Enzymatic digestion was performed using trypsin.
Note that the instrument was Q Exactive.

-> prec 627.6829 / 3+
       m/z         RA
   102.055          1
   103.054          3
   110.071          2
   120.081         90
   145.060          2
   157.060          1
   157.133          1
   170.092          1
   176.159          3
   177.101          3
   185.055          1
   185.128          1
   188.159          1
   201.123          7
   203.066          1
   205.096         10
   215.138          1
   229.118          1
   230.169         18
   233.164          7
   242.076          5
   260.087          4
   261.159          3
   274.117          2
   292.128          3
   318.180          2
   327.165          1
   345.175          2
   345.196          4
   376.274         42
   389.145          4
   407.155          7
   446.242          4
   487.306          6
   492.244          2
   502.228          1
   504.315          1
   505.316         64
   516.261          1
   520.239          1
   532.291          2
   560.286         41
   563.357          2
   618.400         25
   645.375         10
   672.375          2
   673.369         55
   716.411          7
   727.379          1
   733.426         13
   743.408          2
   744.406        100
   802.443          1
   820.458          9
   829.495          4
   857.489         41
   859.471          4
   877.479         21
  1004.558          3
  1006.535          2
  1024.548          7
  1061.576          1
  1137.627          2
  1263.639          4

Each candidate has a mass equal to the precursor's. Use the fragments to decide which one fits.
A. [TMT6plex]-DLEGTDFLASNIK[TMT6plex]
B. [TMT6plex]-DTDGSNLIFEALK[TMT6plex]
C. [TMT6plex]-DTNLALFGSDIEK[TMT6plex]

Answer: C, [TMT6plex]-DTNLALFGSDIEK[TMT6plex]. Totals of matched b and y ions: 2 for A, 3 for B and 17 for C.

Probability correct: 99%
Assigned peaks: 102.06 Imm-E | 120.08 Imm-F | 145.06 internal-GS | 157.13 internal-LA-28 | 177.10 internal-FG-28 | 185.06 internal-SD-18 | 185.13 internal-LA | 201.12 internal-DI-28 | 203.07 internal-SD | 205.10 internal-FG | 229.12 internal-DI | 230.17 whole tag | 233.16 internal-LF-28 | 242.08 internal-GSD-18 | 260.09 internal-GSD | 261.16 internal-LF | 274.12 internal-FGS-18 | 292.13 internal-FGS | 318.18 internal-LFG | 345.20 b1 | 376.27 y1 | 407.16 internal-FGSD | 446.24 b2 | 487.31 y2-18 | 505.32 y2 | 532.29 a3 | 560.29 b3 | 618.40 y3 | 645.38 a4 | 673.37 b4 | 716.41 a5 | 727.38 b5-17 | 733.43 y4 | 744.41 b5 | 802.44 y5-18 | 820.46 y5 | 829.50 a6 | 857.49 b6 | 859.47 y6-18 | 877.48 y6 | 1004.56 b7 | 1006.54 y7-18 | 1024.55 y7 | 1061.58 b8 | 1137.63 y8 | 1263.64 b10